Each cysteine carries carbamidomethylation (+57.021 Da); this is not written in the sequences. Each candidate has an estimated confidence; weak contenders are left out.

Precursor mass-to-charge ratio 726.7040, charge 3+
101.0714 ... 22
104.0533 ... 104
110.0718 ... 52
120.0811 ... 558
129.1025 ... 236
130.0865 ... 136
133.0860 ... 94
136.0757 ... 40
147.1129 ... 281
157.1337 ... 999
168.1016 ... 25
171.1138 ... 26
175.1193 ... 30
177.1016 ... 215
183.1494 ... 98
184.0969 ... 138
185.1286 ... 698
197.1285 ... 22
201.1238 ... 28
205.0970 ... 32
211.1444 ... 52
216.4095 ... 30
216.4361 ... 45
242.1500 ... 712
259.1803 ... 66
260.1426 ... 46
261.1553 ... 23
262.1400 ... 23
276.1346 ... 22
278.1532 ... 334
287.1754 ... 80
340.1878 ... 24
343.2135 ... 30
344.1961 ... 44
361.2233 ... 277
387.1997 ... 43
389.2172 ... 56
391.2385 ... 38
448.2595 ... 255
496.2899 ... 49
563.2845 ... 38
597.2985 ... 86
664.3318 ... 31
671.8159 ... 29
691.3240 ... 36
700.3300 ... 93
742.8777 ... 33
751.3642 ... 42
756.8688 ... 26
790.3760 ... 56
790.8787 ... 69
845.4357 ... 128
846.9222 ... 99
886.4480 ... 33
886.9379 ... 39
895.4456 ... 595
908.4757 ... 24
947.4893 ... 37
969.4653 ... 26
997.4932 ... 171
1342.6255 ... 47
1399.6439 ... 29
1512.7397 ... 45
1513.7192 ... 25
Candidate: ALGFPLERPK[+100.0160]SMSTDGLMK
Estimated probability: 99%
Mods: succinylation on K10 | Chemical formula: C95H156N24O30S2 | Theoretical neutral mass: 2177.0861 Da | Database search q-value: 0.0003 | Source protein: Citrate synthase, mitochondrial (Cs, Q9CZU6) | Position in protein: 441-459 | Neutral mass: 2177.090 Da
Ions assigned:
147.1129,y1
278.1532,y2
391.2385,y3
448.2595,y4
563.2845,y5
664.3318,y6
751.3642,y7
790.3760,y13²⁺
846.9222,y14²⁺
895.4456,y15²⁺
997.4932,y17²⁺
185.1286,b2
242.1500,b3
389.2172,b4
129.1025,y1-H2O
130.0865,y1-NH3
260.1426,y2-H2O
886.4480,y15-H2O²⁺
886.9379,y15-NH3²⁺
157.1337,a2
361.2233,a4
171.1138,internal LG
177.1016,internal GF-CO
183.1494,internal PL-CO
205.0970,internal GF
211.1444,internal PL
340.1878,internal PLE
496.2899,internal PLER
104.0533,immonium M
120.0811,immonium F
790.8787,y13²⁺ M+1

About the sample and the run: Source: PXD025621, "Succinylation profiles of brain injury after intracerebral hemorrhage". Species sampled: Mus musculus. Sample conditions: strain: C57BL/6; material: brain tissue; treatment: sham (saline injection); time: 3 days after surgery; extract: succinyllysine-enriched peptides. The proteins underwent trypsin digestion. These are HCD spectra acquired on Q Exactive HF.